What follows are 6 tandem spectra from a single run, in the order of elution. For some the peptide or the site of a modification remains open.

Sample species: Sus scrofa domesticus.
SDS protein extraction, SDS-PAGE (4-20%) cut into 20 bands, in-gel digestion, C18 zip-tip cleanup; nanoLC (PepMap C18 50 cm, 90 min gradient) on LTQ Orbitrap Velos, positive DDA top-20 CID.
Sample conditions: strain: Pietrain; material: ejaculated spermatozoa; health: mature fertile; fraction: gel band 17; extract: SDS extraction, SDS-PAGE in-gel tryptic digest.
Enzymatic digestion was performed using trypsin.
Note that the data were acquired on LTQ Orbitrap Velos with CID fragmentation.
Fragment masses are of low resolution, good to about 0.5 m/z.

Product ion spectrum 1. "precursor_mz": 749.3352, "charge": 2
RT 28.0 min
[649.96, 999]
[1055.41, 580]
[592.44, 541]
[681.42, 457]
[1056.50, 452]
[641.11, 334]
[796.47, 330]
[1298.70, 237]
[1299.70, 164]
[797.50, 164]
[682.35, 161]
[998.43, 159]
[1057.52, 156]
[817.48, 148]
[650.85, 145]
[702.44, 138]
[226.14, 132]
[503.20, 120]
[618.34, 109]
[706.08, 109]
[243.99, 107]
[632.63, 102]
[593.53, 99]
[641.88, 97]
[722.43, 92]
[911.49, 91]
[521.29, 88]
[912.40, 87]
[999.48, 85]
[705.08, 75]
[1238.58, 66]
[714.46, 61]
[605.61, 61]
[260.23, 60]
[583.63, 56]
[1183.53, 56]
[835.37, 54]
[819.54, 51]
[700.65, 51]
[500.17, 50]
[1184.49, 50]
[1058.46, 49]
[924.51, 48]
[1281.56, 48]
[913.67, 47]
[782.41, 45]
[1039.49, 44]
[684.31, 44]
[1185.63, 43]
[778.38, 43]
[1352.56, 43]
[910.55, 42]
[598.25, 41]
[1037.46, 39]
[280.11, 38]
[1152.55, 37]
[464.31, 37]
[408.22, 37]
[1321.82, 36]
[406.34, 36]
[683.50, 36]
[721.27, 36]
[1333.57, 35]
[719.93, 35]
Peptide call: AQN[+0.9840]KGSDDC[+57.0215]GGFLK
Est. probability: 98%
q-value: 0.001
Interpreted peaks:
- 260.23: y2
- 464.31: y4
- 521.29: y5
- 592.44: y11^2+
- 641.11: y12-H2O^2+
- 649.96: y12^2+
- 681.42: y6
- 682.35: y6 13C
- 684.31: b7-H2O
- 702.44: b7
- 778.38: y7-H2O
- 796.47: y7
- 797.50: y7 13C
- 817.48: b8
- 911.49: y8
- 998.43: y9
- 999.48: y9 13C
- 1037.46: y10-H2O
- 1055.41: y10
- 1056.50: y10 13C
- 1183.53: y11
- 1184.49: y11 13C
- 1238.58: b12
- 1281.56: y12-NH3
- 1298.70: y12
- 1299.70: y12 13C
- 1333.57: b13-H2O

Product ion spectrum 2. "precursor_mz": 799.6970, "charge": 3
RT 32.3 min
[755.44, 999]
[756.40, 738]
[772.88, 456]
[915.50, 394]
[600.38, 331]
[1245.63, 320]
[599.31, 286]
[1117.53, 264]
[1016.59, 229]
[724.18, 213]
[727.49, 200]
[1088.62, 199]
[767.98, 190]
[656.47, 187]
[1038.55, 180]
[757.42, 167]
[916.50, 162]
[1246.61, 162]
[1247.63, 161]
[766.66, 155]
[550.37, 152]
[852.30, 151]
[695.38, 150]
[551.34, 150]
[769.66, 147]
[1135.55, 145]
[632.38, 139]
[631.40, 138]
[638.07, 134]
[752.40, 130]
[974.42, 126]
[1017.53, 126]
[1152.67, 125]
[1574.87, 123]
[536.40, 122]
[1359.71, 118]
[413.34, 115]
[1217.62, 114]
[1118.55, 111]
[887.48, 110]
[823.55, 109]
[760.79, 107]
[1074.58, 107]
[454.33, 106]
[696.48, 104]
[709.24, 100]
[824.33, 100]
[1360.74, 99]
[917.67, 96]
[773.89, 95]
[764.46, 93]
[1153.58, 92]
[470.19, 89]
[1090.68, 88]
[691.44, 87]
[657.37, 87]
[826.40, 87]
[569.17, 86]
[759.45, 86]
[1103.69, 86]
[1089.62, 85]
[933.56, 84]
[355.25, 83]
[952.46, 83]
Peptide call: C[+39.9949]LRGEGVC[+57.0215]TTQNSQQC[+57.0215]M[+15.9949]LKK
Est. probability: 70%
Interpreted peaks:
- 413.34: b3
- 470.19: b4
- 550.37: b10-H2O^2+
- 599.31: b5
- 600.38: y15^3+
- 656.47: b6 or y17-H2O^3+
- 691.44: y11^2+
- 695.38: y5
- 724.18: b13^2+
- 752.40: y19^3+
- 755.44: b7
- 823.55: y6
- 852.30: b15^2+
- 887.48: a8
- 915.50: b8
- 916.50: b8 13C
- 933.56: y7-H2O
- 1016.59: b9
- 1017.53: b9 13C
- 1038.55: y8
- 1117.53: b10
- 1118.55: b10 13C
- 1152.67: y9
- 1153.58: y9 13C
- 1245.63: b11
- 1246.61: b11 13C
- 1359.71: b12
- 1360.74: b12 13C
- 1574.87: b14

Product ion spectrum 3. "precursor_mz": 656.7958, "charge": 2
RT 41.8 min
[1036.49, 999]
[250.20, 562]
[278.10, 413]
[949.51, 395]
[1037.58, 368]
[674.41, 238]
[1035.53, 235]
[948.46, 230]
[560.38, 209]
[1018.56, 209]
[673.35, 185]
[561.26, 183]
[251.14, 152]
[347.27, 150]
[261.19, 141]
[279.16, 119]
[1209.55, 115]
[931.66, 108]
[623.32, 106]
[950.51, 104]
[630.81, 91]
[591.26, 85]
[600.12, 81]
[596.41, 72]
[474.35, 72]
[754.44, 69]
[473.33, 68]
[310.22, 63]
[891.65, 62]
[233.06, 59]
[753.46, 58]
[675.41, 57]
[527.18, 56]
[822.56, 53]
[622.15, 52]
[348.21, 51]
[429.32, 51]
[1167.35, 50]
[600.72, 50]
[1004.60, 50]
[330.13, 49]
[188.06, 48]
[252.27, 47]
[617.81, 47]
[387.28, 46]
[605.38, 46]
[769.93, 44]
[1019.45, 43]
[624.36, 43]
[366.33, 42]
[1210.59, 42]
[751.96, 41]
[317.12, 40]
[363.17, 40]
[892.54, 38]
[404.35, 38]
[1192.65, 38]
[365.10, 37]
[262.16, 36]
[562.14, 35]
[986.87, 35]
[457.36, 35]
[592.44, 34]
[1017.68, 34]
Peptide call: NYSGW[+31.9898]ISYYK
Est. probability: 90%
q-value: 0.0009
Interpreted peaks:
- 250.20: a2
- 261.19: b2-NH3
- 278.10: b2
- 310.22: y2
- 347.27: b3-H2O
- 365.10: b3
- 473.33: y3
- 560.38: y4
- 600.12: y9^2+
- 622.15: b5-H2O
- 623.32: b5-NH3
- 624.36: b5-NH3 13C
- 673.35: y5
- 753.46: b6
- 948.46: y7
- 1018.56: y8-NH3
- 1019.45: y8-NH3 13C
- 1035.53: y8

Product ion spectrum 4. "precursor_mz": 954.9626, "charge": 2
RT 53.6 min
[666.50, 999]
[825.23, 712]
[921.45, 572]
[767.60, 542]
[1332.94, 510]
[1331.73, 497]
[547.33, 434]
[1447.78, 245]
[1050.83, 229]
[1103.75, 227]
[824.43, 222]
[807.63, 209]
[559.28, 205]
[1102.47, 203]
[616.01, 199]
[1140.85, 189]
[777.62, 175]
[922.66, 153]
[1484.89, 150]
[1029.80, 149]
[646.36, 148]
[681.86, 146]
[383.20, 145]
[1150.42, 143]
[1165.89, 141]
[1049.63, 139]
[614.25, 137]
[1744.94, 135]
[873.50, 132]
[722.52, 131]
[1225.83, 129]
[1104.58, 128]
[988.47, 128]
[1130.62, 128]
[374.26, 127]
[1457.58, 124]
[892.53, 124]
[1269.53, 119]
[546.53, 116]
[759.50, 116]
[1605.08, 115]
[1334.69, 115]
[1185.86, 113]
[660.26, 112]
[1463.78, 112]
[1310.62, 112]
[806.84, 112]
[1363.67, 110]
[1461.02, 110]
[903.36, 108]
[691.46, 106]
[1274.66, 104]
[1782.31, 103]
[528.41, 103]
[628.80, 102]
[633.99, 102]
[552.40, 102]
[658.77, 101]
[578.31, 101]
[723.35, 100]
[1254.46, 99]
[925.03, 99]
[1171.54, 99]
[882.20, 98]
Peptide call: IFN[+0.9840]SDGPQKDC[+57.0215]VWTIK
Est. probability: 85%
Not ruled out: IFNSDGPQ[+0.9840]KDC[+57.0215]VWTIK (prob. 5%)
Positional isomers that this scan does not fully resolve.
Interpreted peaks (first sequence):
- 547.33: y4
- 552.40: b10^2+
- 578.31: b5
- 646.36: y5
- 666.50: y11^2+
- 681.86: b12^2+
- 767.60: y13^2+
- 825.23: y14^2+ or b14^2+
- 921.45: y7
- 988.47: b9
- 1049.63: y8
- 1274.66: y10
- 1331.73: y11

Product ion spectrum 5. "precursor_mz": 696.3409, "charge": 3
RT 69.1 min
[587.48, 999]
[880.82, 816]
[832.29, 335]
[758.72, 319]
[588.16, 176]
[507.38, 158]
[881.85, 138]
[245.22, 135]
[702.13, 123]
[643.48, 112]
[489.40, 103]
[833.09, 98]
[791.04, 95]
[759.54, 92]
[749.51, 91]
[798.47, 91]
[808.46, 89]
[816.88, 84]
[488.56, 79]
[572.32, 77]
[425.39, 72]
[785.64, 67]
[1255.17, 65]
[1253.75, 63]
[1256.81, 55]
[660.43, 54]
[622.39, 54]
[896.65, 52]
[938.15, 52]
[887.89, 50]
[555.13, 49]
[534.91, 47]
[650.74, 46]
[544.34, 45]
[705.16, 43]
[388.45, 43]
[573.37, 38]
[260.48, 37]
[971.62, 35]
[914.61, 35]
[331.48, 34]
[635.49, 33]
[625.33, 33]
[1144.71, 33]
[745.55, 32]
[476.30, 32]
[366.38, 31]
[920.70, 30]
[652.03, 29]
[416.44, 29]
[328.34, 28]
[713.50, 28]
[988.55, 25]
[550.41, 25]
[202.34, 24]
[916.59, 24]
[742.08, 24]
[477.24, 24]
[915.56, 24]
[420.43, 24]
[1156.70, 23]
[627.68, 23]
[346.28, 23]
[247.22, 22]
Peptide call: C[+39.9949]ALPFIFRGKEYDSC[+57.0215]IK
Est. probability: 70%
Interpreted peaks:
- 328.34: b3
- 420.43: y3
- 425.39: b4
- 489.40: y4-H2O or b12^3+
- 507.38: y4
- 550.41: y9^2+
- 572.32: b5
- 573.37: b5 13C
- 587.48: b10^2+ or y14^3+
- 622.39: y5
- 652.03: b11^2+
- 702.13: y11^2+
- 749.51: y12-H2O^2+
- 758.72: y12^2+
- 791.04: b13^2+
- 832.29: y13^2+ or b7
- 880.82: y14^2+
- 988.55: b8

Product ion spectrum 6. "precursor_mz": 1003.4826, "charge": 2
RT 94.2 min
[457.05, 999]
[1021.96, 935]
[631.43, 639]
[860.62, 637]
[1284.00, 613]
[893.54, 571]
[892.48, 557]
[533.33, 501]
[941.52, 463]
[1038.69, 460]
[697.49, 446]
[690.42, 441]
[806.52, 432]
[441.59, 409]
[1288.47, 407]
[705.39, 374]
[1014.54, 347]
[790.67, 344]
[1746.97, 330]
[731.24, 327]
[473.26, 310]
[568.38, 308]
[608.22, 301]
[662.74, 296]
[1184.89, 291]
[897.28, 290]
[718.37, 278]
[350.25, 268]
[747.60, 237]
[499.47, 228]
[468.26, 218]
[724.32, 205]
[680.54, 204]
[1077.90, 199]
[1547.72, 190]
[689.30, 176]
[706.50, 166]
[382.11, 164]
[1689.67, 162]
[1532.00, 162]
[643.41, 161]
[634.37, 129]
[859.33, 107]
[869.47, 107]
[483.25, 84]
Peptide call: VC[+57.0215]GGTTFVYQ[+0.9840]SSSNVATVK
Est. probability: 65%
Not ruled out: VC[+57.0215]GGTTFVYQSSSN[+0.9840]VATVK (prob. 25%)
Positional isomers that this scan does not fully resolve.
Interpreted peaks (first sequence):
- 499.47: y5-H2O
- 631.43: y6
- 705.39: b7-H2O
- 706.50: b7-H2O 13C
- 718.37: y7
- 892.48: y9
- 1021.96: y10
- 1184.89: y11
- 1284.00: y12
- 1288.47: b12
- 1532.00: y14
- 1689.67: y16
- 1746.97: y17